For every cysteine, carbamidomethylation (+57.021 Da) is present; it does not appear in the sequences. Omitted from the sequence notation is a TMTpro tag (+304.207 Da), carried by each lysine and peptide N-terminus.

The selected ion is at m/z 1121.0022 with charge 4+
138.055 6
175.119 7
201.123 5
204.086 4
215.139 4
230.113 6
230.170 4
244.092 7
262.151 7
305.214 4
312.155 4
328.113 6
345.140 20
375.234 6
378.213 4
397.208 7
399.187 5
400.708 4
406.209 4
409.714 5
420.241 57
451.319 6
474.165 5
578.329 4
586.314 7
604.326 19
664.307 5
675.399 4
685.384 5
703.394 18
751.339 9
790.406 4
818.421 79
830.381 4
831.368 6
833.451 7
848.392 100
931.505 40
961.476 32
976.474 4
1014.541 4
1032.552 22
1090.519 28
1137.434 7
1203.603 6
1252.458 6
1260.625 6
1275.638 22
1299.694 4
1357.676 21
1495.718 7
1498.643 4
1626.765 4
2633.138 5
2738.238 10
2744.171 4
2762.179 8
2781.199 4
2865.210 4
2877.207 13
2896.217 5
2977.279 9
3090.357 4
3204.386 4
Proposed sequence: DPSVDITQDLVDESEEERFDDMSS(+79.97)PGLELPSCELSR [65%]; or DPSVDITQDLVDESEEERFDDMS(+79.97)SPGLELPSCELSR [20%]; or DPSVDITQDLVDES(+79.97)EEERFDDMSSPGLELPSCELSR [15%]
Protein's organism: Mus musculus
Neutral mass: 4479.980 Da
Peak annotations, assuming the first: 175.119: y1, 201.123: internal LS, 215.139: internal IT, 230.113: internal TQ, 244.092: internal QD, 262.151: y2, 305.214: cleaved tag, 345.140: internal TQD, 375.234: y3, 397.208: internal PGLE, 399.187: internal PSVD, 420.241: b1, 474.165: internal PSCE, 586.314: b3-H2O, 604.326: b3, 664.307: y5, 675.399: a4, 685.384: b4-H2O, 703.394: b4, 751.339: y6, 818.421: b5, 830.381: y7-H2O, 831.368: y7-NH3, 848.392: y7, 931.505: b6, 961.476: y8, 1014.541: b7-H2O, 1032.552: b7, 1090.519: y9, 1203.603: y10, 1260.625: y11, 1275.638: b9, 1357.676: y12, 2781.199: y24-H3PO4, 2896.217: y25-H3PO4

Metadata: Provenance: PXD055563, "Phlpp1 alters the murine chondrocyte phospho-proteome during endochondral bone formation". Biological source: Mus musculus. Sample conditions: material: chondrocytes; extract: phosphopeptide enriched (Fe-NTA); fraction: 04. Peptides were generated by digestion with trypsin. Analysis was carried out on Orbitrap Fusion Lumos.